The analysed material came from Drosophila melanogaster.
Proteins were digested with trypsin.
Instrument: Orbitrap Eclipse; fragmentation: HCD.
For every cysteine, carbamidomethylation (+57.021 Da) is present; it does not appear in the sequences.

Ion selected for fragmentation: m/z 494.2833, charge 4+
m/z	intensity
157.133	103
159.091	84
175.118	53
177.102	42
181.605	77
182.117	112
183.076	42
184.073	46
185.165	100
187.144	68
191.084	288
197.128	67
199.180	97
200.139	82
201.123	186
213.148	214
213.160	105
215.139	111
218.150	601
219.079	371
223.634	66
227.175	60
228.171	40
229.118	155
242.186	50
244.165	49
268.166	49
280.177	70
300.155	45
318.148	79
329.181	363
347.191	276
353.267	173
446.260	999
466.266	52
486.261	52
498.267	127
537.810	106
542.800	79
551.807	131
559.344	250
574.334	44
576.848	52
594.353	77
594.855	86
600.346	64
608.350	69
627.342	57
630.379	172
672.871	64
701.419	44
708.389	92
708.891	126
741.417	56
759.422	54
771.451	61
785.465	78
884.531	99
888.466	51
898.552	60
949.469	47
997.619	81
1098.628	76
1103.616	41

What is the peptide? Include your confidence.
SMVKKWQTLIEAIVEAK
Certainty: 99%

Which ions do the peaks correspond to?
imm(W) (159.091); internal IV-CO (185.165); internal TL-CO (187.144); a2 (191.084); internal TL-H2O (197.128); internal LI-CO (199.180); y2-H2O (200.139); y2-NH3 (201.123); internal IV (213.160); internal TL (215.139); y2 (218.150); b2 (219.079); y4++ (223.634); internal LI (227.175); internal VK (228.171); internal VE (229.118); y5++ (280.177); internal VEA (300.155); b3 (318.148); y3-H2O (329.181); y3 (347.191); y4 (446.260); b8-H2O++ (486.261); b9-H2O++ (542.800); b9++ (551.807); y5 (559.344); b5 (574.334); b10++ (608.350); y6 (630.379); b11++ (672.871); b12++ (708.389); b12++ isotope (708.891); y7-H2O (741.417); y7 (759.422)

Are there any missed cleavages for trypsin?
The number of missed sites is 2: after K4 and K5.

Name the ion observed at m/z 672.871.
The ion b11++ accounts for m/z 672.871: the first 11 residues (SMVKKWQTLIE), charge 2+.

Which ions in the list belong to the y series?
y2, y3, y4, y5, y6 and y7.